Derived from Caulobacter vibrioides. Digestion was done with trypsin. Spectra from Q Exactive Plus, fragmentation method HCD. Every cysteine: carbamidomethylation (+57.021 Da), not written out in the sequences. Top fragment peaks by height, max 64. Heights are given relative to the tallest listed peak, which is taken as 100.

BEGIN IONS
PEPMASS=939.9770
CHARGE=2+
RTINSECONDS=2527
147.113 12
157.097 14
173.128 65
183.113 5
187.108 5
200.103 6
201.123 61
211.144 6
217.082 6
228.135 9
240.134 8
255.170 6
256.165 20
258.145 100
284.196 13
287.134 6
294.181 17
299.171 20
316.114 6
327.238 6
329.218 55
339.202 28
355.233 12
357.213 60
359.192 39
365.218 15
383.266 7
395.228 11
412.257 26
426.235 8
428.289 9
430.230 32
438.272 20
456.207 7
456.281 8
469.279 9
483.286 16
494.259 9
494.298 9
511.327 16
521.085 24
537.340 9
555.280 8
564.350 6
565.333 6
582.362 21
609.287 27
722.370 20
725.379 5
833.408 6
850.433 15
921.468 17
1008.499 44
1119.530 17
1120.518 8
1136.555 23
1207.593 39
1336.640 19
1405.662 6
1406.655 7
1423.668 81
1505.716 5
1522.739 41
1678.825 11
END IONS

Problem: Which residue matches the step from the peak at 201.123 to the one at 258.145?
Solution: The spacing comes out at 57.022. That corresponds to glycine (G), residue mass 57.021.

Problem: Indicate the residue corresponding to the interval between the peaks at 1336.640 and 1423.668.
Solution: Peak-to-peak difference 87.028; matches serine (S), residue mass 87.032.

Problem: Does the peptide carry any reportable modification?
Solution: Nope.

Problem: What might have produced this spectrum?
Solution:
1. TVGVVSEAQSAQIDEAFK, 99%

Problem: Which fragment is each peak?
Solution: 258.145 b(3), 1423.668 y(13), 173.128 a(2), 201.123 b(2), 357.213 b(4), 329.218 a(4), 1008.499 y(9), 1522.739 y(14), 1207.593 y(11), 339.202 b(4)-H2O, 609.287 y(5), 1136.555 y(10), 722.370 y(6), 256.165 int(VGV), 438.272 b(5)-H2O, 1336.640 y(12), 1119.530 y(10)-NH3, 921.468 y(8), 294.181 y(2), 850.433 y(7), 365.218 y(3), 157.097 int(VG), 355.233 int(VGVV), 147.113 y(1), 1678.825 y(16), 494.259 y(4), 428.289 a(5), 240.134 b(3)-H2O, 456.281 b(5), 1406.655 y(13)-NH3, 833.408 y(7)-NH3, 217.082 int(SE), 316.114 int(DEA), 1405.662 y(13)-H2O, 287.134 int(AQS), 200.103 int(AQ), 725.379 b(8)-H2O, 1505.716 y(14)-NH3, 187.108 int(VS), 183.113 b(2)-H2O

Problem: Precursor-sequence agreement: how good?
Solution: The m/z should be 939.9758 in theory, so the error is +1.3 ppm.

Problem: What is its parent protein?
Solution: Bifunctional protein PutA (putA, A0A0H3C5Q1), residues 568 to 585.